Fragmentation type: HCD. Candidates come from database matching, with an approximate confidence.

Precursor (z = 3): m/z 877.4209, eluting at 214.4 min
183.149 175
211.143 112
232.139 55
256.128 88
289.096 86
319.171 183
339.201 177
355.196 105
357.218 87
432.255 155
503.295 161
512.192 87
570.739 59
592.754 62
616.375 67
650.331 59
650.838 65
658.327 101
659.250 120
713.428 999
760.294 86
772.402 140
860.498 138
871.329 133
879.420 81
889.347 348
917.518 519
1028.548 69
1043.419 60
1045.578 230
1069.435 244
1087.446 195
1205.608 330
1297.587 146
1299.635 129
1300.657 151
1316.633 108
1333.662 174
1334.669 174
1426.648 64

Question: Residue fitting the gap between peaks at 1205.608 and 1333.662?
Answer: A difference of 128.054 is observed; it matches glutamine (Q), residue mass 128.059.

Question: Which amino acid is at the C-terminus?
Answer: The residue is arginine (R).

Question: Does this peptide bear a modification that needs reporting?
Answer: Yes. To report: carbamidomethylation on C13.

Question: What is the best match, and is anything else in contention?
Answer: MDQHFTEPTPIQC(+57.02)QGFPLALSGR (very high)

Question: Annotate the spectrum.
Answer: 232.139 = y2 | 319.171 = y3 | 432.255 = y4 | 503.295 = y5 | 616.375 = y6 | 713.428 = y7 | 357.218 = y7^2 | 860.498 = y8 | 917.518 = y9 | 1045.578 = y10 | 1205.608 = y11 | 1333.662 = y12 | 772.402 = y14^2 | 512.192 = b4 | 659.250 = b5 | 889.347 = b7 | 1087.446 = b9 | 592.754 = b10^2 | 1297.587 = b11 | 1028.548 = y10-17 | 1316.633 = y12-17 | 658.327 = y12-18^2 | 871.329 = b7-18 | 1069.435 = b9-18 | 183.149 = internal PI-28 | 211.143 = internal PI | 289.096 = internal QC(+57.02) | 339.201 = internal PIQ | 1334.669 = y12+i